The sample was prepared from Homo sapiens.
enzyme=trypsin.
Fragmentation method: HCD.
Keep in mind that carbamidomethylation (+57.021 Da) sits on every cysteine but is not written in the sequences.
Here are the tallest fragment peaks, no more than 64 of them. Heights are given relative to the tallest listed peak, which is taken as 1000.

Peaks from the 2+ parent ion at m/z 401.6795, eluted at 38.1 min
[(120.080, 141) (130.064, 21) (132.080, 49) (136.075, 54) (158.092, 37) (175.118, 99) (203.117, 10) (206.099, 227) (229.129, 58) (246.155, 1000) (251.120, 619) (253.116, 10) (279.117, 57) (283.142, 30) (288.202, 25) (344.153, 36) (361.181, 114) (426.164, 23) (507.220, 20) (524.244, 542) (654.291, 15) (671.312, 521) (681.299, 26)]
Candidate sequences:
1. MFYDAR (confidence 99%)
Mods: none
Molecular formula: C36H51N9O10S
Precursor mass error: -4.4 ppm
Matched intensity: 89%
Protein: ER membrane protein complex subunit 1 (EMC1, Q8N766)
Taxon: Homo sapiens
Measured neutral mass: 801.344 Da
Order not shown by the fragments: none
Peak labels:
[(120.080, 141)(imm F) (130.064, 21)(?) (132.080, 49)(?) (136.075, 54)(imm Y) (158.092, 37)(y1-NH3) (175.118, 99)(y1) (203.117, 10)(?) (206.099, 227)(?) (229.129, 58)(y2-NH3) (246.155, 1000)(y2) (251.120, 619)(a2) (253.116, 10)(?) (279.117, 57)(b2) (283.142, 30)(?) (288.202, 25)(?) (344.153, 36)(y3-NH3) (361.181, 114)(y3) (426.164, 23)(int. FYD) (507.220, 20)(y4-NH3) (524.244, 542)(y4) (654.291, 15)(y5-NH3) (671.312, 521)(y5) (681.299, 26)(?)]